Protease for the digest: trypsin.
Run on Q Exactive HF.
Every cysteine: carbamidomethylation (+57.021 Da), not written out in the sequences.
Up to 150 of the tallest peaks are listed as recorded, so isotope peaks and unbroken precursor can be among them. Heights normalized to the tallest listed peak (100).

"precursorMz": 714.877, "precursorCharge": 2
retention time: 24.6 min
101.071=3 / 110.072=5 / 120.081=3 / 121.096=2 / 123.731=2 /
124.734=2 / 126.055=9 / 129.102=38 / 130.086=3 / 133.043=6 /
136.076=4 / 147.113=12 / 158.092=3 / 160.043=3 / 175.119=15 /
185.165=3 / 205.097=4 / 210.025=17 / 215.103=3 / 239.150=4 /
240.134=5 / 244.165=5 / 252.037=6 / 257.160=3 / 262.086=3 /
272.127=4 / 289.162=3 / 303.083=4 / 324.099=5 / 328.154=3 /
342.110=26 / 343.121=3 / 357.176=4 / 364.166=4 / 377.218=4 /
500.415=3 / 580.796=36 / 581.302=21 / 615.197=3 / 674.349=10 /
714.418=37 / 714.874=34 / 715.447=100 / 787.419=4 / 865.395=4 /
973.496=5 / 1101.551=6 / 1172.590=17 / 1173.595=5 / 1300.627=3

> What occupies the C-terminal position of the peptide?
R = arginine.

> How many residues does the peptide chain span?
Peptide length = 13 residues.

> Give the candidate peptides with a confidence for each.
- KQAQDAIAVEAER - 0.99

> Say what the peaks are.
| m/z | ion |
|---|---|
| 101.071 | imm Q |
| 158.092 | y1-NH3 |
| 175.119 | y1 |
| 239.150 | b2-H2O |
| 240.134 | b2-NH3 |
| 257.160 | b2 |
| 674.349 | y6 |
| 714.874 | p 2+ |
| 787.419 | y7 |
| 973.496 | y9 |
| 1101.551 | y10 |
| 1172.590 | y11 |
| 1173.595 | y11 isotope |

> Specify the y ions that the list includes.
y1, y6, y7, y9, y10 and y11.